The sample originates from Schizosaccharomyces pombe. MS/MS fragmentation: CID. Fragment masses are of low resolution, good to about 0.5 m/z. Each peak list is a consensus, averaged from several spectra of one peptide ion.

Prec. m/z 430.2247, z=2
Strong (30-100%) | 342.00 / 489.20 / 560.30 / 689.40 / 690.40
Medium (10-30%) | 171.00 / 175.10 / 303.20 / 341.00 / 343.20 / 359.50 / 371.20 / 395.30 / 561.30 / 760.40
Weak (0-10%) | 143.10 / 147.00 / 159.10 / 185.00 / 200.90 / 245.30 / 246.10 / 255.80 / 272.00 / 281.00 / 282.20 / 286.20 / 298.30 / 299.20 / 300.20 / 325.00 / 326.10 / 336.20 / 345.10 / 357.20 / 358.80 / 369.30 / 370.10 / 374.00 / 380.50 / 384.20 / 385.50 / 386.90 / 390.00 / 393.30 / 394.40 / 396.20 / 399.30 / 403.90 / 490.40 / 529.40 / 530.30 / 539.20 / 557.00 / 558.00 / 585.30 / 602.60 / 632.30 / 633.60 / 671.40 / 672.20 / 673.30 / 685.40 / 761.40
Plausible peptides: {"VAEAWQR": "99%"}
Calculated monoisotopic mass: 858.4348 Da; Share of listed intensity explained: 58%; Bonds covered: 6 of 6; Protein match: Uncharacterized methyltransferase C1B3.06c (SPAC1B3.06c, O13871); Protein positions: 250-256; Species: Schizosaccharomyces pombe
Matched peaks:
m/z 175.10: y1
m/z 303.20: y2
m/z 489.20: y3
m/z 560.30: y4
m/z 689.40: y5
m/z 760.40: y6
m/z 171.00: b2
m/z 300.20: b3
m/z 371.20: b4
m/z 685.40: b6
m/z 286.20: y2-NH3
m/z 671.40: y5-H2O
m/z 336.20: y5-H2O(2+)
m/z 539.20: b5-H2O
m/z 143.10: a2
m/z 159.10: imm(W)
m/z 490.40: y3+i
m/z 561.30: y4+i
m/z 690.40: y5+i
m/z 761.40: y6+i